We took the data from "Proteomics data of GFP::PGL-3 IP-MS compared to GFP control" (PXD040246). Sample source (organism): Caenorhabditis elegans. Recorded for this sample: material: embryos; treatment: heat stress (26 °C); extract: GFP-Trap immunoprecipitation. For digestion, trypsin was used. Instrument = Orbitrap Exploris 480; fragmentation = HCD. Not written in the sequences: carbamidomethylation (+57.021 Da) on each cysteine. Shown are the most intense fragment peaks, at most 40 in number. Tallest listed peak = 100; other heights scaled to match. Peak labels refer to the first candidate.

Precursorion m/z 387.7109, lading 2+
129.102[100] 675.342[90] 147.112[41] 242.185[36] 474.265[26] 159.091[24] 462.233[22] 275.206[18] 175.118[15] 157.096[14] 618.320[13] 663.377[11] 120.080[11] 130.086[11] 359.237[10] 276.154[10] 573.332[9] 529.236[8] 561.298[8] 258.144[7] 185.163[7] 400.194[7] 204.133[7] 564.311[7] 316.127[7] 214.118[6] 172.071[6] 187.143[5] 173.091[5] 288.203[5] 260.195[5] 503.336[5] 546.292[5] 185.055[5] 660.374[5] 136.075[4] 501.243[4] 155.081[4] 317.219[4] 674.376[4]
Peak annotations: 147.112 [y(1) +K]; 276.154 [y(2) +E]; 462.233 [y(3) +W]; 561.298 [y(4) +V]; 618.320 [y(5) +G]; 675.342 [y(6) +G]; 157.096 [b(2) +VG]; 214.118 [b(3) +G]; 130.086 [y(1)-NH3]; 258.144 [y(2)-H2O]; 129.102 [a(2)]; 316.127 [internal-WE]; 400.194 [internal-GGVW]; 159.091 [immonium W]
Ranking: {"VGGVWEK": "99%"}
Calculated mass: 773.4072 Da
Mass error: +0.1 ppm
Protein: Egg-laying defective protein 27 (egl-27, Q09228)
Organism: Caenorhabditis elegans
Neutral mass: 773.407 Da